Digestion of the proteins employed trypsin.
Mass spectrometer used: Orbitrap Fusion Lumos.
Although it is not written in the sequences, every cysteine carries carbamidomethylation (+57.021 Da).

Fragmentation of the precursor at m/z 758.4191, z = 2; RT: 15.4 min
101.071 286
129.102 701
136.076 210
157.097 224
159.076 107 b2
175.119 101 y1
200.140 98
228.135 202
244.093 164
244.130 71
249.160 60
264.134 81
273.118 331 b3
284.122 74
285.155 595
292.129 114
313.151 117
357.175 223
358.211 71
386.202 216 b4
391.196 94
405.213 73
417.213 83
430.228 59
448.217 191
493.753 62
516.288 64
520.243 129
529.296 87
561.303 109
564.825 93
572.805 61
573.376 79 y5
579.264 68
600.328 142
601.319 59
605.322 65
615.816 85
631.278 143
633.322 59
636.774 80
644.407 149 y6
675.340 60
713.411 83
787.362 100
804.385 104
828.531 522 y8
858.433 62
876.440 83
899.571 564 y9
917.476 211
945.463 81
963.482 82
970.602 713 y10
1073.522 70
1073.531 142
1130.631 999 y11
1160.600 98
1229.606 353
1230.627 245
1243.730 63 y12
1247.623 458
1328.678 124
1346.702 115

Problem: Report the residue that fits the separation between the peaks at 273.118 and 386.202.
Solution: For a gap of 113.084, the match is leucine or isoleucine (L/I), with residue mass 113.084.

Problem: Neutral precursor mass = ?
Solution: 1514.824 Da, the result of (m/z minus 1.00728) times 2.

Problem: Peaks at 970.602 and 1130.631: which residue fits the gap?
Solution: They sit 160.029 apart, and that matches cysteine (C) with carbamidomethylation (residue mass 160.031).

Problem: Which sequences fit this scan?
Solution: SANLCAAALAAILTR
Confidence: confident, 99%

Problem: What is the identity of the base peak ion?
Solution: At m/z 1130.631: y11, corresponding to the last 11 residues (CAAALAAILTR), charge 1+.